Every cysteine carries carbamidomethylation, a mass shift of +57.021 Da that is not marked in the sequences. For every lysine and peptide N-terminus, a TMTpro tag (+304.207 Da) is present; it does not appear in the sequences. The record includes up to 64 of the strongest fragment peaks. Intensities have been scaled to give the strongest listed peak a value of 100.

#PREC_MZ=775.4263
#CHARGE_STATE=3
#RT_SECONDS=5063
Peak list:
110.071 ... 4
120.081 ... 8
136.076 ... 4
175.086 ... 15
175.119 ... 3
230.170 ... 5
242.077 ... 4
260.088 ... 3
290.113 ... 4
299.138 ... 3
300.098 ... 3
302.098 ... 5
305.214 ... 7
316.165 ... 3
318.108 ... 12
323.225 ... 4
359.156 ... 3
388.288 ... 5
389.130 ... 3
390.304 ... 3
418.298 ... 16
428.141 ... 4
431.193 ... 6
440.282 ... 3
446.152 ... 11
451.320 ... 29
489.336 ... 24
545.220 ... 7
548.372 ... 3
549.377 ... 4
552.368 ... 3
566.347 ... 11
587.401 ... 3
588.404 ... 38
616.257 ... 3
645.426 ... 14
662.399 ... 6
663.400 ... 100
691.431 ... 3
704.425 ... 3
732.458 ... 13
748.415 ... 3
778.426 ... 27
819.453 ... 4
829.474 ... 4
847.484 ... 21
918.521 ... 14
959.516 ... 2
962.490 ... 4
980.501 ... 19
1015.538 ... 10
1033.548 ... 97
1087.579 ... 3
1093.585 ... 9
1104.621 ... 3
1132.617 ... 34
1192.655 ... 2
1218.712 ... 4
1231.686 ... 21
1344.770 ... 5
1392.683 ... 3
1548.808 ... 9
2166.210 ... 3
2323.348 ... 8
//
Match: IAVGSDADVVIW[+15.9949]DPDK (90%)
Modifications: oxidation on W12
Monoisotopic mass: 2323.2557 Da
Mass error: +0.6 ppm
Explained intensity: 80%
Backbone bonds with an ion: 15 of 15
Organism: Rattus norvegicus
Neutral mass: 2323.257 Da
Order taken from the database: none
Peak labels: 663.400 (y3); 1033.548 (b8); 588.404 (b3); 1132.617 (b9); 451.320 (y1); 778.426 (y4); 489.336 (b2); 847.484 (b6); 1231.686 (b10); 980.501 (y5); 418.298 (b1); 645.426 (b4); 918.521 (b7); 732.458 (b5); 318.108 (internal W[+15.9949]D); 566.347 (y2); 1015.538 (b8-H2O); 1093.585 (y6); 305.214 (cleaved tag); 431.193 (internal IW[+15.9949]D); 302.098 (internal DAD); 1344.770 (b11); 290.113 (internal W[+15.9949]D-CO); 829.474 (b6-H2O); 242.077 (internal GSD-H2O); 962.490 (y5-H2O); 389.130 (internal SDAD); 1104.621 (a9); 260.088 (internal GSD); 359.156 (internal VGSD); 390.304 (a1); 316.165 (internal IW[+15.9949]); 1192.655 (y7)

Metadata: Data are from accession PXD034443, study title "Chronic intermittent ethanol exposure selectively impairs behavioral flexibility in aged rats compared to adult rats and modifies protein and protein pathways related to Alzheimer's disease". This sample is of Rattus norvegicus origin. The sample: material: hippocampus; time: young adult (8 weeks old at start); tmt mix: ethanol gavage and water gavage rats; fraction: 21. Digestion: trypsin. Instrument: Q Exactive HF.